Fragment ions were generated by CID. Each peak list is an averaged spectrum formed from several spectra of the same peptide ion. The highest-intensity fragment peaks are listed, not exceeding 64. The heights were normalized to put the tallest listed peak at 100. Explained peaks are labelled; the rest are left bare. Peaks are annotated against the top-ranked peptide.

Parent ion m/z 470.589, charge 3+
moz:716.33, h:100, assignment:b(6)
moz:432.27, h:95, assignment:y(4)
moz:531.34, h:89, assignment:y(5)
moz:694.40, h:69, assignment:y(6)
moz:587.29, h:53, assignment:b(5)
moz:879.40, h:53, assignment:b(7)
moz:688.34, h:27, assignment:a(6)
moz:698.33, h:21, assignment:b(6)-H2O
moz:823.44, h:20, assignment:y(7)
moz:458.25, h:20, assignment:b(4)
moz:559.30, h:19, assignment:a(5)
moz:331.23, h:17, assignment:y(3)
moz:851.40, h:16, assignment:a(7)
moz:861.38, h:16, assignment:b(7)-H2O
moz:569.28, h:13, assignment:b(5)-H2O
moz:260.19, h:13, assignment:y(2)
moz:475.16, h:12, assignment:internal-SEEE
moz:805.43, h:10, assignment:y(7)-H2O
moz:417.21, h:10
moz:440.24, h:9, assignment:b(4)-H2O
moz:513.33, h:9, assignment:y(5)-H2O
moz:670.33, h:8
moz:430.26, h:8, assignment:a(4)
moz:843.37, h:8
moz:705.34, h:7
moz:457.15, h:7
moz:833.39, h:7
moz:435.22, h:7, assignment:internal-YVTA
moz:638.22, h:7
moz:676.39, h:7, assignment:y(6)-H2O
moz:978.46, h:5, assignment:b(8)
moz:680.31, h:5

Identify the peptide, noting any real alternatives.
KISEEEYVTAIK
ID confidence: 99%

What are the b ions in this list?
b4, b5, b6, b7 and b8.

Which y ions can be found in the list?
y2, y3, y4, y5, y6 and y7.

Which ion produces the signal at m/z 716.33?
For m/z 716.33, the assignment is b(6): the first 6 residues (KISEEE), charge 1+.